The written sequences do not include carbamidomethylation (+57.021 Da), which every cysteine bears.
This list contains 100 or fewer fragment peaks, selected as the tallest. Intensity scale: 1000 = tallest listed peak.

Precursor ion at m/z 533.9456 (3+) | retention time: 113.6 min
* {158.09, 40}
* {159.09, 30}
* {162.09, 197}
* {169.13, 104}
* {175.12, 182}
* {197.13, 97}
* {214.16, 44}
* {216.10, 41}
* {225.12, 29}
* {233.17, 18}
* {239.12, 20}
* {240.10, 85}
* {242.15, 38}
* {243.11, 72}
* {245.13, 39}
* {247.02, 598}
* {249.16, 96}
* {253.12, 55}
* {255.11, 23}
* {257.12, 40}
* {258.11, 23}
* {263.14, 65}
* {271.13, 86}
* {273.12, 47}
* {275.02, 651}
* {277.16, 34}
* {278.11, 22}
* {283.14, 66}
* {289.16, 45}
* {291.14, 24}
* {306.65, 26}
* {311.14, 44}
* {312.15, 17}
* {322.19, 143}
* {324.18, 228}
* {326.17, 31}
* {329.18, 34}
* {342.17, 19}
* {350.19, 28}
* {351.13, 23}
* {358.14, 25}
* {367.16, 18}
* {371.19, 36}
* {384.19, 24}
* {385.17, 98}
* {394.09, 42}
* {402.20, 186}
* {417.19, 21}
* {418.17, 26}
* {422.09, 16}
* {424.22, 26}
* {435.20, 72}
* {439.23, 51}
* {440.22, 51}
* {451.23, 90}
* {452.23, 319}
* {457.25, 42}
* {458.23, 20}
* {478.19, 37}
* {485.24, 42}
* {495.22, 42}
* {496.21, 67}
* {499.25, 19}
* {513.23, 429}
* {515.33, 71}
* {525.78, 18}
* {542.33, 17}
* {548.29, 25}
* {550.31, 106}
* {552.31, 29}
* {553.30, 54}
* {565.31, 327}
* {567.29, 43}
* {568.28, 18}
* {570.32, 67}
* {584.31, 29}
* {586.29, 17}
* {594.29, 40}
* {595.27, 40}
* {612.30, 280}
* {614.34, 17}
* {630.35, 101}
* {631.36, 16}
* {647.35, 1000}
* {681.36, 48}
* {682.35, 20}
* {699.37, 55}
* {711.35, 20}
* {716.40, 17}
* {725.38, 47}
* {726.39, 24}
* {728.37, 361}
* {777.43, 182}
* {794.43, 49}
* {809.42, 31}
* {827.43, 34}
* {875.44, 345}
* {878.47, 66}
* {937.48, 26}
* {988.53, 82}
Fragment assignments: 158.09 -> y1-NH3+; 175.12 -> y1+; 253.12 -> b2-H2O+; 271.13 -> b2+; 289.16 -> y2+; 358.14 -> int. DNQ; 367.16 -> b3-H2O+; 385.17 -> b3+; 424.22 -> int. LFY; 435.20 -> y3-NH3+; 440.22 -> int. YIY; 452.23 -> y3+; 485.24 -> a4+; 495.22 -> b4-H2O+; 496.21 -> b4-NH3+; 513.23 -> b4+; 548.29 -> y4-NH3+; 565.31 -> y4+; 584.31 -> a5+; 594.29 -> b5-H2O+; 595.27 -> b5-NH3+; 612.30 -> b5+; 711.35 -> y5-NH3+; 725.38 -> b6+; 728.37 -> y5+; 875.44 -> y6+; 988.53 -> y7+
Candidate sequences:
  (ac)-LDNQVLFYIYNR (confidence 75%)
  something unlisted (confidence 25%)
Precursor neutral mass: 1598.815 Da

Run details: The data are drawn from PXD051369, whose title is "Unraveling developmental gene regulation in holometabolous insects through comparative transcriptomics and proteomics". The sample analysed here came from Bombyx mori. Sample details: material: whole animal; time: pupa, day 3 post-pupation; stage: pupa. Proteins were subjected to digestion with trypsin. For these measurements the instrument was Orbitrap Exploris 480 and fragmentation was done by HCD.